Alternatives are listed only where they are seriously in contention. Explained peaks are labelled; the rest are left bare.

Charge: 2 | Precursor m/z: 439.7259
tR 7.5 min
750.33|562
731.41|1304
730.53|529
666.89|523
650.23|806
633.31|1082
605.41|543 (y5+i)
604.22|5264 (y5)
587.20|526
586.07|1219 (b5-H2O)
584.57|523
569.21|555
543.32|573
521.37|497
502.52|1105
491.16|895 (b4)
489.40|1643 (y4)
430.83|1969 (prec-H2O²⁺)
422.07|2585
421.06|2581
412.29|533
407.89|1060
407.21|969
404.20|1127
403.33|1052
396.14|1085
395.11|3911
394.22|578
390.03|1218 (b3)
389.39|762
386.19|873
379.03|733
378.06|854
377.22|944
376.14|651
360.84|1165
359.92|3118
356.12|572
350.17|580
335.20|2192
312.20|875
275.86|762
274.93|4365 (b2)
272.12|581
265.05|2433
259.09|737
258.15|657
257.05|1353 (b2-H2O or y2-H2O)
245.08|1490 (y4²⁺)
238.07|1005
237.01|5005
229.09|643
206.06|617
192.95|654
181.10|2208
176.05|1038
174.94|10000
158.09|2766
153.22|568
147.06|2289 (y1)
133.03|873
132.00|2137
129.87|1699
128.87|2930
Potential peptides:
1. NC[+57.0215]DTIKK (prob. 80%)
2. NFDNIQK (prob. 15%)
Measured neutral mass: 877.437 Da

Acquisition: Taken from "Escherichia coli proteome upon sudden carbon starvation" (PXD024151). Species sampled: Escherichia coli. Experimental condition: material: cells. Enzyme: trypsin. Instrument used: LTQ Orbitrap Elite. Fragmentation used: CID. Fragment m/z values are accurate only to about 0.5.